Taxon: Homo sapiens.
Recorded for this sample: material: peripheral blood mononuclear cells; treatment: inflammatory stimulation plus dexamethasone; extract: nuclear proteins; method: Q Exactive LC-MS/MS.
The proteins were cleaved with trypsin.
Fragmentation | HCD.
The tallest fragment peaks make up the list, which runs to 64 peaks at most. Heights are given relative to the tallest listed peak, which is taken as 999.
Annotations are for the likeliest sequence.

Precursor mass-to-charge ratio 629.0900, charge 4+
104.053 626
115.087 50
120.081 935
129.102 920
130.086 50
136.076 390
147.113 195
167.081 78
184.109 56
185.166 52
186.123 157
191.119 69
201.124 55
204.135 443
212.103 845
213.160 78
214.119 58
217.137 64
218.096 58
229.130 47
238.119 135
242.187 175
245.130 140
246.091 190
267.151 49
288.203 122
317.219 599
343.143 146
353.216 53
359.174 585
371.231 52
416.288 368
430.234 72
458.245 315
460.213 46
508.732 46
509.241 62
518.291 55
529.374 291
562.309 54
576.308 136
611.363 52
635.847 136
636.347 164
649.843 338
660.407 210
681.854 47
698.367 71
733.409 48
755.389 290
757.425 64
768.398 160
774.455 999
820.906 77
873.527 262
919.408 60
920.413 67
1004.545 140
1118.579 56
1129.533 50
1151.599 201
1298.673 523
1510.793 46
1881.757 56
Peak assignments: 147.113 = y1 +K; 204.135 = y2 +G; 317.219 = y3 +L; 416.288 = y4 +V; 529.374 = y5 +L; 660.407 = y6 +M; 774.455 = y7 +N; 873.527 = y8 +V; 242.187 = b2 +LK; 371.231 = b3 +E; 518.291 = b4 +F; 1004.545 = b9; 1151.599 = b10 +F; 576.308 = b10^2; 1298.673 = b11 +F; 649.843 = b11^2; 698.367 = b12^2 +P; 755.389 = b13^2 +N; 820.906 = b14^2 +M; 129.102 = y1-18; 130.086 = y1-17; 186.123 = y2-18; 757.425 = y7-17; 353.216 = b3-18; 458.245 = b8-18^2; 184.109 = internal PN-28; 185.166 = internal LV-28; 212.103 = internal PN; 213.160 = internal LV; 214.119 = internal VN; 218.096 = internal NM-28; 245.130 = internal FP; 246.091 = internal NM; 343.143 = internal PNM; 359.174 = internal FPN; 104.053 = immonium M; 120.081 = immonium F
Assignment: LKEFSKAEAFFPNMVNMLVLGK
Posterior probability: 99%
Modified residues: none | Formula: C117H185N27O30S2 | Calculated mass: 2512.3222 Da | Error: +3.5 ppm | Explained intensity: 82% | Backbone bonds with an ion: 16 of 21 | Order not fixed by the main ion series: L1-K2, S5-A9